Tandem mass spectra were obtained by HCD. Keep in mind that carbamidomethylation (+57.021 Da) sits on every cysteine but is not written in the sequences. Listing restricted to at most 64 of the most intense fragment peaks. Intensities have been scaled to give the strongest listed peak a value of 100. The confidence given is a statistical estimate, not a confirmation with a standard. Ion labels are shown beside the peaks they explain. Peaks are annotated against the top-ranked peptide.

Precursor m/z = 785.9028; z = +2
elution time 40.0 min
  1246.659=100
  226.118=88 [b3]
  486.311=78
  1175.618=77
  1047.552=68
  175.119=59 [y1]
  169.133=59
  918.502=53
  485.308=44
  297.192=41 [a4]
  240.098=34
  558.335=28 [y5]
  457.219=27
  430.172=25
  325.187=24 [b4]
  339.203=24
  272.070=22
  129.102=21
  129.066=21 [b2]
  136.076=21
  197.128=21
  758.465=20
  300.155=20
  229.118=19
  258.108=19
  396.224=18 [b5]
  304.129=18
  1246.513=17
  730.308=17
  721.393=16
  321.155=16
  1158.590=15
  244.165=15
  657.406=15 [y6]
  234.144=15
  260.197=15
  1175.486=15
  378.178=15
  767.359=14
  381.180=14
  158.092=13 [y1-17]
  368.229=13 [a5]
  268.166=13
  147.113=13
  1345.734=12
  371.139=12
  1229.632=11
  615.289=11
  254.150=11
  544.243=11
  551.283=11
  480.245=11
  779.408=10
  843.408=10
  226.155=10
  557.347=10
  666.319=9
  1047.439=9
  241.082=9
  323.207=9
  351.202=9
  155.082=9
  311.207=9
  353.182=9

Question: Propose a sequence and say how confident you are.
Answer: AGPVAQECTVGNIVR
ID confidence: 0.99
Could also be: none close

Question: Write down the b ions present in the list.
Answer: b2, b3, b4 and b5.

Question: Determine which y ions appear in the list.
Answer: y1, y5 and y6.